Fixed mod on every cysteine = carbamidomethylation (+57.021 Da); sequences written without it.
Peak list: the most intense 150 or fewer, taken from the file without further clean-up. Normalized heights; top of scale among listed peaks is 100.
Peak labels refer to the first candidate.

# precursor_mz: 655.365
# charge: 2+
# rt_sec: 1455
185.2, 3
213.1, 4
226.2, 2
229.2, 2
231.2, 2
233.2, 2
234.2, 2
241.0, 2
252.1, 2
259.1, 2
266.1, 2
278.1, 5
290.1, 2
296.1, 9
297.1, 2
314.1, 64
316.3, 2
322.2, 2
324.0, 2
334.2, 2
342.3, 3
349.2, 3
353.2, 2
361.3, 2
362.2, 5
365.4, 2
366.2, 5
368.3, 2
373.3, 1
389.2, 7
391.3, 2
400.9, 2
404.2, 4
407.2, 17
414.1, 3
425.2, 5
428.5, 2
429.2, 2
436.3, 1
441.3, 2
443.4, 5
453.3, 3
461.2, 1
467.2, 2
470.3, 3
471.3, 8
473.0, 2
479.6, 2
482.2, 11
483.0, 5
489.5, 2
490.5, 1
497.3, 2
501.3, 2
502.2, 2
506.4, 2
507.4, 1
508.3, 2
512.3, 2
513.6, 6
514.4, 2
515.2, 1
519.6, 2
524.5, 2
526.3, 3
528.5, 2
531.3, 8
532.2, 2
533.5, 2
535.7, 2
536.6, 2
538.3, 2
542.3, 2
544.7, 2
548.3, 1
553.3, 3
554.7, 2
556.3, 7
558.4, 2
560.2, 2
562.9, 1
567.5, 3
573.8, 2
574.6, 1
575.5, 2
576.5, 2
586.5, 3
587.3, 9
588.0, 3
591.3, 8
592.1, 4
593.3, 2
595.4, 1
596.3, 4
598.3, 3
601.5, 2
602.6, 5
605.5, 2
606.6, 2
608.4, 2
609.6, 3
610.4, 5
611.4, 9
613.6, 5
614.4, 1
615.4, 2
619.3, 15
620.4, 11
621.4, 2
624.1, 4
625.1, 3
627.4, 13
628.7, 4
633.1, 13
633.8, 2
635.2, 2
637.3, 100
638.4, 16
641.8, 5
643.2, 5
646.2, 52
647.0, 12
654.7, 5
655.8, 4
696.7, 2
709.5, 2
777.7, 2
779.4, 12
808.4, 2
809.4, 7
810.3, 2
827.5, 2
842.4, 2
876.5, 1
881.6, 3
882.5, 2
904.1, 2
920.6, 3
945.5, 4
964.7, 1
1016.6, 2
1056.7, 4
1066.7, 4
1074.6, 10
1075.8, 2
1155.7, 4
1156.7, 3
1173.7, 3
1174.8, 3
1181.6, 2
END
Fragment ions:
mz,ion
531.3,y4
809.4,y6 +YD
945.5,y7 +K(+8.01)
1074.6,y8 +E
1173.7,y9 +V
587.3,y9 2+
501.3,b4
779.4,b6 +YD
532.2,y4 isotope
810.3,y6 isotope
Leading candidate: K(+8.01)VEK(+8.01)YDQTFK(+8.01)
Conf.: firm, 99%
PTMs: a heavy SILAC label on K1, a heavy SILAC label on K4 and a heavy SILAC label on K10
Matched intensity: 8%
Bond coverage: 5 of 9
Stretches of unproven order: Y5-D6, Q7-K10

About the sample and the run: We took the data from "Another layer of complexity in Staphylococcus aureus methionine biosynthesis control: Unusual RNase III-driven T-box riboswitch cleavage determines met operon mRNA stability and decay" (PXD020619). The sample was taken from Staphylococcus aureus subsp. aureus str. Newman. The protease here was trypsin. Tandem mass spectra were obtained by CID. Fragment tolerance: 0.5 m/z.